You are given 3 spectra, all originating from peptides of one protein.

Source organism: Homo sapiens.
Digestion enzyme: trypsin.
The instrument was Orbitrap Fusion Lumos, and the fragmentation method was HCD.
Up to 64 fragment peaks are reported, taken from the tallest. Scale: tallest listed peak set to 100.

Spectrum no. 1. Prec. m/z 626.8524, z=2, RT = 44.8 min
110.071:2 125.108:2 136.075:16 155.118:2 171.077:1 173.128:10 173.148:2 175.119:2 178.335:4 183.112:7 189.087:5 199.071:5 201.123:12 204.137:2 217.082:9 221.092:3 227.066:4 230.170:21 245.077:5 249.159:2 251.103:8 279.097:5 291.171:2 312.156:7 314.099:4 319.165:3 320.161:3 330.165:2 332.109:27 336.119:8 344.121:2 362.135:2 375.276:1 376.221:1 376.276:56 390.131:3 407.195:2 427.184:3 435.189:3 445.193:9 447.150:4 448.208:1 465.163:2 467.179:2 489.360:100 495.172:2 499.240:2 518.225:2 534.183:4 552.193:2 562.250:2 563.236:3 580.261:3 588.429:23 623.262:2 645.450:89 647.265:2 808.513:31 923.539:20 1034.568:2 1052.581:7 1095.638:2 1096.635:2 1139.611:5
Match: LSEDYGVLK[+229.1629] (99%)
Fragment ions: y1 376.276; y2 489.360; y3 588.429; y4 645.450; y5 808.513; y6 923.539; y7 1052.581; y8 1139.611; b2 201.123; b3 330.165; b4 445.193; y7-H2O 1034.568; b2-H2O 183.112; b3-H2O 312.156; b4-H2O 427.184; b6-H2O 647.265; a2 173.128; int. SE-CO 189.087; int. SE-H2O 199.071; int. SE 217.082; int. YG 221.092; int. ED-H2O 227.066; int. ED 245.077; int. DY-CO 251.103; int. DY 279.097; int. SED-H2O 314.099; int. YGV 320.161; int. SED 332.109; int. DYG 336.119; int. DYGV 435.189; int. EDYG 465.163; int. SEDY 495.172; imm(Y) 136.075; whole tag 230.170

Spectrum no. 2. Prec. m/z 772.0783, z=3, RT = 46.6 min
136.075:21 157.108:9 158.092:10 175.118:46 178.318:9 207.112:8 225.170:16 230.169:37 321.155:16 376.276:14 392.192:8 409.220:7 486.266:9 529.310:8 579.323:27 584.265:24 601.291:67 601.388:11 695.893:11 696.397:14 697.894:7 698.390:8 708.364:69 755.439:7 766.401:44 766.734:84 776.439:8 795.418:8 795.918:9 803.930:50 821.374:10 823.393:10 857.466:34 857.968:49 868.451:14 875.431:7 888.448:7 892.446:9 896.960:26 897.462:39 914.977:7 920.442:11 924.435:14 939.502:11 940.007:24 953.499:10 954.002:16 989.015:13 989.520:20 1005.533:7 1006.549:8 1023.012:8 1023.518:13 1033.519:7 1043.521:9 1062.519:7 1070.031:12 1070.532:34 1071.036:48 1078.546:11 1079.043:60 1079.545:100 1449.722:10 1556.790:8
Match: RLSEDYGVLK[+229.1629]TDEGIAYR (99%)
Fragment ions: y1 175.118; y3 409.220; y5 579.323; y6 708.364; y7 823.393; y8 924.435; y10^2+ 697.894; y13^2+ 857.466; y14^2+ 914.977; y16^2+ 1023.012; y17^2+ 1079.545; b4 486.266; b5 601.291; b7 821.374; b8 920.442; b9 1033.519; b10^2+ 695.893; b12^2+ 803.930; b13^2+ 868.451; b14^2+ 896.960; b15^2+ 953.499; b16^2+ 989.015; b17^2+ 1070.532; y1-H2O 157.108; y1-NH3 158.092; y2-NH3 321.155; y3-NH3 392.192; y17-NH3^2+ 1071.036; b5-NH3 584.265; b12-NH3^2+ 795.418; b14-NH3^2+ 888.448; a8 892.446; a9 1005.533; precursor-NH3^3+ 766.401; imm(Y) 136.075; whole tag 230.169; b10^2+ M+1 696.397; y10^2+ M+1 698.390; precursor-NH3^3+ M+1 766.734; b12-NH3^2+ M+1 795.918; y13^2+ M+1 857.968; b14^2+ M+1 897.462; b15^2+ M+1 954.002; b16^2+ M+1 989.520; y16^2+ M+1 1023.518

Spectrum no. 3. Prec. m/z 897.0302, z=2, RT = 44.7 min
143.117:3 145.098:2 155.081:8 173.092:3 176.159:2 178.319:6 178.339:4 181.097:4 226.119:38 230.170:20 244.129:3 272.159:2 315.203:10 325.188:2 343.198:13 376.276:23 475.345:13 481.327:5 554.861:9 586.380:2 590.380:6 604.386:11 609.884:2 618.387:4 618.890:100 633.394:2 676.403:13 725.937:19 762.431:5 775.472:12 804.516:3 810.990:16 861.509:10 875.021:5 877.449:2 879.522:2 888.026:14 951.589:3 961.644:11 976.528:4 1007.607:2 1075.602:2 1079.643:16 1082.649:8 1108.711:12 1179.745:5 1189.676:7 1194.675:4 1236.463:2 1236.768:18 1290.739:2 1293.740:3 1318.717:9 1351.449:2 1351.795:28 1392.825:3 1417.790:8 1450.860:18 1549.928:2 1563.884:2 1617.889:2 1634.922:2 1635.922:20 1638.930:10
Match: ATAVVDGAFK[+229.1629]EVK[+229.1629] (99%)
Fragment ions: y1 376.276; y2 475.345; y3 604.386; y4 961.644; y5 1108.711; y6 1179.745; y6^2+ 590.380; y7 1236.768; y7^2+ 618.890; y8 1351.795; y8^2+ 676.403; y9 1450.860; y9^2+ 725.937; y10 1549.928; y10^2+ 775.472; y11^2+ 810.990; y12^2+ 861.509; b2 173.092; b3 244.129; b4 343.198; b10 1189.676; b11 1318.717; b12 1417.790; y3-H2O 586.380; y7-H2O^2+ 609.884; b2-H2O 155.081; b3-H2O 226.119; b4-H2O 325.188; a2 145.098; a4 315.203; precursor-H2O^2+ 888.026; int. TAV 272.159; int. GAFK[+229.1629] 633.394; whole tag 230.170

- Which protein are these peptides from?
  Peroxiredoxin-2 (PRDX2, P32119).

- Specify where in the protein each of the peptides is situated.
  ATAVVDGAFKEVK (17-29), RLSEDYGVLKTDEGIAYR (110-127), LSEDYGVLK (111-119).

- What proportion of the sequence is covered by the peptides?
  Residues covered: 31; residues in the protein: 198; coverage: 16%.